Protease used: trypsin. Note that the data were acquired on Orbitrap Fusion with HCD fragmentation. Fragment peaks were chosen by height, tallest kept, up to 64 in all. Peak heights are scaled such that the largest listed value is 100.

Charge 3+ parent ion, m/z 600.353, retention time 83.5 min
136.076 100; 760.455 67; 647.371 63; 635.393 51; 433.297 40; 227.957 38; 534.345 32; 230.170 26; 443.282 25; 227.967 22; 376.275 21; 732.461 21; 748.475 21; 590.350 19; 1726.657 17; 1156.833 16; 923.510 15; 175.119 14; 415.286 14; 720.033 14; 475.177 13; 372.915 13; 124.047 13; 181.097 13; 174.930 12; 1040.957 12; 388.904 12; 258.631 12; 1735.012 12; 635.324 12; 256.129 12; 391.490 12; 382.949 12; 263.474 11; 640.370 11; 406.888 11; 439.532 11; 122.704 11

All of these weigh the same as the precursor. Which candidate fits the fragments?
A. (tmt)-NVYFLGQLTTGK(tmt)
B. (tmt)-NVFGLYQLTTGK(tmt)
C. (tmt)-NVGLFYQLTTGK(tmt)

B - (tmt)-NVFGLYQLTTGK(tmt).

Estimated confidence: very strong
Interpreted peaks: 136.076 imm(Y) | 230.170 whole tag | 376.275 y1 | 415.286 a2 | 433.297 y2 | 443.282 b2 | 534.345 y3 | 590.350 b3 | 635.393 y4 | 647.371 b4 | 732.461 a5 | 748.475 y5 | 760.455 b5 | 923.510 b6